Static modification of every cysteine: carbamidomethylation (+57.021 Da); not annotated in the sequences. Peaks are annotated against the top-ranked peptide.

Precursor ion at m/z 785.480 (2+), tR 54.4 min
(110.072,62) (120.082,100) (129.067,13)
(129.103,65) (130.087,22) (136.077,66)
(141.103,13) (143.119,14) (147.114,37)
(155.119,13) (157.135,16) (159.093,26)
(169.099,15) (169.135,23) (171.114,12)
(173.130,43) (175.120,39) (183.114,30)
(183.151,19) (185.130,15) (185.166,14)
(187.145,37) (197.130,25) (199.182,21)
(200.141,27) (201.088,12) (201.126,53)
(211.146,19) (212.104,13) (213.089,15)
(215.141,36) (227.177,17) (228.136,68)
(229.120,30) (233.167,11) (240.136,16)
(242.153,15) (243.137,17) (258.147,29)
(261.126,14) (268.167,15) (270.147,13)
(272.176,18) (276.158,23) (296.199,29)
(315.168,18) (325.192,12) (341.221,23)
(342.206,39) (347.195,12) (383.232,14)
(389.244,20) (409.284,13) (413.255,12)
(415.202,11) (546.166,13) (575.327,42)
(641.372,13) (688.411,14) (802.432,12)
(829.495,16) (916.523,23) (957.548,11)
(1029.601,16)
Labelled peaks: 147.114 is y1 | 276.158 is y2 | 389.244 is y3 | 575.327 is y4 | 688.411 is y5 | 916.523 is y7 | 1029.601 is y8 | 201.126 is b2 | 129.103 is y1-H2O | 130.087 is y1-NH3 | 258.147 is y2-H2O | 183.114 is b2-H2O | 296.199 is b3-H2O | 173.130 is a2 | 315.168 is internal SLN | 341.221 is internal LNL | 342.206 is internal LLD | 159.093 is Imm-W
Assignment: LSLNLLDLIWLEK
Match probability: 99%
Mods: none
Formula: C75H124N16O20
Matched intensity: 35%
Bonds covered: 8 of 12
Observed mass: 1568.945 Da

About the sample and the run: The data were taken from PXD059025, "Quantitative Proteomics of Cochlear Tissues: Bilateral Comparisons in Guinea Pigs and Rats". Organisms in this study: Rattus norvegicus and Cavia porcellus. Experimental condition: run type: fraction series; material: cochlea (whole tissue); health: healthy; extract: SDS-PAGE in-gel trypsin digest; fraction: gel slice 2. The peptides come from proteins digested with trypsin. Mass spectrometer: Q Exactive. Fragmentation method: HCD.